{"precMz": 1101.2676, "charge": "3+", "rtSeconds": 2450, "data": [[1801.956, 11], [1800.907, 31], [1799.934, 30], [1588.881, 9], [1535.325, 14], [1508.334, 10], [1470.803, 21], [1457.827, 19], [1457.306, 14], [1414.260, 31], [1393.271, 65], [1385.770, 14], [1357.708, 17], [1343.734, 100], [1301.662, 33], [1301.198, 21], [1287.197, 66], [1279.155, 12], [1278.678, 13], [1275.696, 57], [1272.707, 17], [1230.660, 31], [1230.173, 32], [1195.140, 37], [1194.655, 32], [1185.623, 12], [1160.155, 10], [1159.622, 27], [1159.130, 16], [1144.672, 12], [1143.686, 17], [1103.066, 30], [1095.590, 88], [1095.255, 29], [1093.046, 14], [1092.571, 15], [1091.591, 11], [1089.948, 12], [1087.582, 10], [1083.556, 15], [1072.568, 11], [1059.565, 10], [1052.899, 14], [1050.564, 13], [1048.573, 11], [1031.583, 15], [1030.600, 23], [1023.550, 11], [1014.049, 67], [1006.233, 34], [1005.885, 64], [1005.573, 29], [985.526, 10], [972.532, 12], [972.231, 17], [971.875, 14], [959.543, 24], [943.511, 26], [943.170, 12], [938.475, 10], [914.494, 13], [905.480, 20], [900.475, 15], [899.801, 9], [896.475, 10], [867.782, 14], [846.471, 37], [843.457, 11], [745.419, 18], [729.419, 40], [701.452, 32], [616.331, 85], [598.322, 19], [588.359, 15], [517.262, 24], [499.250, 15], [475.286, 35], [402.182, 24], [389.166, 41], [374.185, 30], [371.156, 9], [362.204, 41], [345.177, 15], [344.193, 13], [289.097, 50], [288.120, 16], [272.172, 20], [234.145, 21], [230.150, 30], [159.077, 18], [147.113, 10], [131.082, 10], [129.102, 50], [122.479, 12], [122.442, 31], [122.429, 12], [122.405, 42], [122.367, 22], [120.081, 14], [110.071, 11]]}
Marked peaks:
m/z 147.113: y1+ +K
m/z 234.145: y2+ +S
m/z 362.204: y3+ +Q
m/z 475.286: y4+ +I
m/z 701.452: y6+ +LL
m/z 1275.696: y12+
m/z 938.475: y18++
m/z 1159.130: y22++
m/z 1194.655: y23++ +A
m/z 1230.173: y24++ +A
m/z 1287.197: y25++ +N
m/z 1343.734: y26++ +I
m/z 1393.271: y27++ +V
m/z 1457.306: y28++ +K
m/z 1048.573: y30+++ +ET
m/z 159.077: b2+ +SA
m/z 288.120: b3+ +E
m/z 389.166: b4+ +T
m/z 517.262: b5+ +K
m/z 616.331: b6+ +V
m/z 729.419: b7+ +I
m/z 843.457: b8+ +N
m/z 914.494: b9+ +A
m/z 985.526: b10+ +A
m/z 1014.049: b20++
m/z 1357.708: b27++
m/z 1414.260: b28++ +L
m/z 1470.803: b29++ +I
m/z 129.102: y1-H2O+
m/z 344.193: y3-H2O+
m/z 345.177: y3-NH3+
m/z 1278.678: y25-NH3++
m/z 371.156: b4-H2O+
m/z 499.250: b5-H2O+
m/z 598.322: b6-H2O+
m/z 896.475: b9-H2O+
m/z 131.082: a2+
m/z 1095.255: precursor-H2O+++
m/z 1095.590: precursor-NH3+++
m/z 230.150: internal-TK
m/z 1159.622: y22++ isotope
Peptide call: SAETKVINAAISKLNSAGRDPGAAYDLLIQSK [0.98]
Modified residues: none | Mass error: +4.0 ppm | Intensity explained: 52% | Backbone bonds with an ion: 17 of 31 | Species: Akkermansia muciniphila | Order not shown by the fragments: S1-A2, I11-L14, N15-D20, P21-D26

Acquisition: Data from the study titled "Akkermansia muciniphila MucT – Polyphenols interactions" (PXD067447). The material is from Akkermansia muciniphila ATCC BAA-835. Sample details: strain: MucT (ATCC BAA-835); material: cells; medium: basal medium; treatment: vehicle control; time: 12 h. The digest was prepared with trypsin. Precursors were fragmented using HCD; instrument: Orbitrap Exploris 480.